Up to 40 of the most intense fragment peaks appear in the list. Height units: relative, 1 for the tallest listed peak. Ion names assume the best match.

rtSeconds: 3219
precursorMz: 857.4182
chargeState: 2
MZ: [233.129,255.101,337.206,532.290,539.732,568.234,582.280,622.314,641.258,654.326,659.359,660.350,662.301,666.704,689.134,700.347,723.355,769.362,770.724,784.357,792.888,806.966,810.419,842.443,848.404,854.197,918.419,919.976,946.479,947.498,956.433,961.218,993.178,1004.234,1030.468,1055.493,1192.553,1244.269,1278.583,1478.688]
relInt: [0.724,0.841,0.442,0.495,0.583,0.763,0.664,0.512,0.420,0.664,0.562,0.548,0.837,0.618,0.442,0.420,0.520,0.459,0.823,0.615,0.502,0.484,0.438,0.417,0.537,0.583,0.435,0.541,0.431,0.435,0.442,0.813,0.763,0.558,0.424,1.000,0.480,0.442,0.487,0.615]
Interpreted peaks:
- b8, 1055.493
- b13++, 784.357
- y6, 659.359
- p-H2O++, 848.404
- y10, 1192.553
- y8, 946.479
Interpretation: HVVWMDWTPACQLK
How sure: 0.40
Precursor neutral mass: 1712.822 Da

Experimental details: Biological source: Candidatus Lokiarchaeum ossiferum. Sample conditions: material: formaldehyde-crosslinked cell lysate; treatment: anti-Lokiactin antibody pull-down; extract: immunoprecipitation, on-bead digest. Digestion enzyme: trypsin. Spectra were acquired on timsTOF HT.